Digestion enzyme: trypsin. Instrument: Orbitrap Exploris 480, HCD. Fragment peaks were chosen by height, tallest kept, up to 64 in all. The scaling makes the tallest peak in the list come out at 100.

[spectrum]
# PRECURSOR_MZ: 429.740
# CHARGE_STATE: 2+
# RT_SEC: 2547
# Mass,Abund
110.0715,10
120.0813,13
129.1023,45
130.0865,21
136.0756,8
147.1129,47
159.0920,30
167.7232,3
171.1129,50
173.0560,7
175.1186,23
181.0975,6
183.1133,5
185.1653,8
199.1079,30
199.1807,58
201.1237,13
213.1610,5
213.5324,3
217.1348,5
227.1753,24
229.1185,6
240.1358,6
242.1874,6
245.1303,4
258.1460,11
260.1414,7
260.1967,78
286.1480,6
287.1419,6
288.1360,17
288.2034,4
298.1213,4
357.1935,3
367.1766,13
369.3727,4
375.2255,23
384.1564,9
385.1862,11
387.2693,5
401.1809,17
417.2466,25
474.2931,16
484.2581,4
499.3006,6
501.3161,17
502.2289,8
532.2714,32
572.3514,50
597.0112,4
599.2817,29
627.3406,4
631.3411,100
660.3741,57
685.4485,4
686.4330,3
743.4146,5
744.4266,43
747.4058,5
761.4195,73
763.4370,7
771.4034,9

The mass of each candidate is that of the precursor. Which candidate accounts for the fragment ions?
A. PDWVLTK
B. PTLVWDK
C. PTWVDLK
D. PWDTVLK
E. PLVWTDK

Candidate C. Matched b and y ions per candidate: 2 for A, 4 for B, 10 for C, 4 for D and 2 for E.

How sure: confident
Peak annotations:
mz,ion
147.1129,y1 +K
260.1967,y2 +L
375.2255,y3 +D
474.2931,y4 +V
660.3741,y5 +W
761.4195,y6 +T
199.1079,b2 +PT
385.1862,b3 +W
484.2581,b4 +V
599.2817,b5 +D
129.1023,y1-H2O
130.0865,y1-NH3
242.1874,y2-H2O
743.4146,y6-H2O
181.0975,b2-H2O
367.1766,b3-H2O
171.1129,a2
357.1935,a3
201.1237,internal DL-CO
229.1185,internal DL
260.1414,internal TW-CO
288.1360,internal TW
401.1809,internal WVD
502.2289,internal TWVD
159.0920,immonium W